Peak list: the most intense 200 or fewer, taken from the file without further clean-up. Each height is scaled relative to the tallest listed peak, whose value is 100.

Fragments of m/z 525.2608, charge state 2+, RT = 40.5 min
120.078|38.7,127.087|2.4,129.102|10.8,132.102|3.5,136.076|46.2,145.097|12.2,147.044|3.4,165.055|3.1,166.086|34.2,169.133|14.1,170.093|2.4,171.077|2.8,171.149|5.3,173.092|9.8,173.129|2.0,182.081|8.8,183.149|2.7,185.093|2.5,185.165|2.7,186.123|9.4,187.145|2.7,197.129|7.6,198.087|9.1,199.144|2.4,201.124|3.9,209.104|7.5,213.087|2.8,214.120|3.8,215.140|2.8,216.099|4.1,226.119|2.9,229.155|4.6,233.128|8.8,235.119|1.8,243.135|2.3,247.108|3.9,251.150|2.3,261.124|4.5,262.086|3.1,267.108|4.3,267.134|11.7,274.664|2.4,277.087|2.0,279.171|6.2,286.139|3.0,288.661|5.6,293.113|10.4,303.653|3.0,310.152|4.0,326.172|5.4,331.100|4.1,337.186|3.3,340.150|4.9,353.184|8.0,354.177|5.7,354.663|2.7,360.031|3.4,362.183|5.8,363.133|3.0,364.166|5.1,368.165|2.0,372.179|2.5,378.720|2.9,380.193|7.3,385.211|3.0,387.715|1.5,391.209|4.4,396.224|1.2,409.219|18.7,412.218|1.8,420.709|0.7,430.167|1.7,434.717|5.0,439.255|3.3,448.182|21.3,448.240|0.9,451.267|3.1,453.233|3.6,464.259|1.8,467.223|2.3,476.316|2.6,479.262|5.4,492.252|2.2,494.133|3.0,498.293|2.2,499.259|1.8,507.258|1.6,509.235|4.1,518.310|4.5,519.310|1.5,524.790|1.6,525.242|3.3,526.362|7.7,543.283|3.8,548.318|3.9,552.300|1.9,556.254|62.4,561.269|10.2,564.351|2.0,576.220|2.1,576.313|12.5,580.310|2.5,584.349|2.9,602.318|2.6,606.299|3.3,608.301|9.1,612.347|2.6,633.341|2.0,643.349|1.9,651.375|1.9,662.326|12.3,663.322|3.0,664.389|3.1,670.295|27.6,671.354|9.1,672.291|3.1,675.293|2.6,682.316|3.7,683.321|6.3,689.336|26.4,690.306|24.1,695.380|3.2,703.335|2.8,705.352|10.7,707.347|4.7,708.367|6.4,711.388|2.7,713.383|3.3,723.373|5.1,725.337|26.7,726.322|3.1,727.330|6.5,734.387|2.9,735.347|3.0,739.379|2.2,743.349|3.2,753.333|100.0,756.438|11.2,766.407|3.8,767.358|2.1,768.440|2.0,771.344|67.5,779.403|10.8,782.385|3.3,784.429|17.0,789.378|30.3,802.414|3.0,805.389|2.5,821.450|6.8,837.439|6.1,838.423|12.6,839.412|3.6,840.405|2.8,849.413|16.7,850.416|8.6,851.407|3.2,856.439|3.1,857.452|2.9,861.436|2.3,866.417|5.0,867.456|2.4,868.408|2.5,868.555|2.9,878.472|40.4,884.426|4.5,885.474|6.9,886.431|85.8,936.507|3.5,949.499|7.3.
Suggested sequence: HATVM[+15.9949]NTLF - firm
Modified residues: oxidation on M5
Molecular formula: C46H72N12O14S
Monoisotopic mass: 1048.5012 Da
Mass error: +5.6 ppm
Share of listed intensity explained: 27%
Protein: Activating signal cointegrator 1 complex subunit 1 (ASCC1, Q8N9N2)
Species: Homo sapiens
Peak labels: 166.086: y(1), 209.104: b(2), 279.171: y(2), 310.152: b(3), 363.133: internal M[+15.9949]NT, 391.209: b(4)-18, 409.219: b(4), 492.252: b(5)-64, 556.254: b(5), 606.299: b(6)-64, 670.295: b(6), 707.347: b(7)-64, 743.349: a(7), 753.333: b(7)-18, 771.344: b(7), 856.439: a(8), 866.417: b(8)-18, 884.426: b(8)

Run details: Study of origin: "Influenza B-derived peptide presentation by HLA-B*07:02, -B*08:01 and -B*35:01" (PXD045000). Organism: Homo sapiens. Proteolytic digestion was not part of the sample preparation. The experiment used Q Exactive as its mass spectrometer.